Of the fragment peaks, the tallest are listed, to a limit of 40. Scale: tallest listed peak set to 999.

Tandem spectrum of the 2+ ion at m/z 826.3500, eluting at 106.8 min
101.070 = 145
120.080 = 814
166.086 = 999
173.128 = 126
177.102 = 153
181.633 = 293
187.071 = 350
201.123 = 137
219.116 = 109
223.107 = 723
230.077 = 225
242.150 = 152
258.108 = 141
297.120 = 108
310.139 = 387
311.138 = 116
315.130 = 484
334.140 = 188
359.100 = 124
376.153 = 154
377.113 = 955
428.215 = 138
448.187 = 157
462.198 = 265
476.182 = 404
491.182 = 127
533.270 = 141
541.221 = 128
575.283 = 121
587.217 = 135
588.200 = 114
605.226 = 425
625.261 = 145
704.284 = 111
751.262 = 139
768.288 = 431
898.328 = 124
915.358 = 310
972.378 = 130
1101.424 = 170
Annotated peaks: 101.070 = immonium Q, 120.080 = immonium F, 166.086 = y1, 173.128 = internal LS-CO, 187.071 = internal GE, 201.123 = internal LS, 223.107 = y2, 230.077 = b2, 242.150 = internal QL, 258.108 = internal EQ, 297.120 = internal GEQ-H2O, 310.139 = y3, 311.138 = internal YF, 315.130 = internal GEQ, 334.140 = internal FGE, 359.100 = b3-H2O, 376.153 = internal M[Oxidation]VE, 377.113 = b3, 428.215 = internal GEQL, 448.187 = a4, 462.198 = internal FGEQ, 476.182 = b4, 491.182 = internal DM[Oxidation]VE, 533.270 = y5-H2O, 587.217 = b5-H2O, 588.200 = b5-NH3, 605.226 = b5, 751.262 = b6-NH3, 768.288 = b6, 898.328 = b7-NH3, 915.358 = b7, 972.378 = b8, 1101.424 = b9
Ranked matches:
1) NDM[Oxidation]VEYFGEQLSGF, 99%
Mods: oxidation on M3
Formula: C73H102N16O26S
Monoisotopic mass: 1650.6872 Da
Mass error: -1.1 ppm
Bonds covered: 11 of 13
Peptide ends: one end was not made by the enzyme
Order not shown by the fragments: N1-D2, Q10-L11

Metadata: The biological material was derived from Arabidopsis thaliana. Recorded for this sample: genotype: DCS2 overexpression (YFP tag); treatment: immunoprecipitation bait DCS2 (YFP tag). Digest: trypsin. These are HCD spectra acquired on Orbitrap Fusion.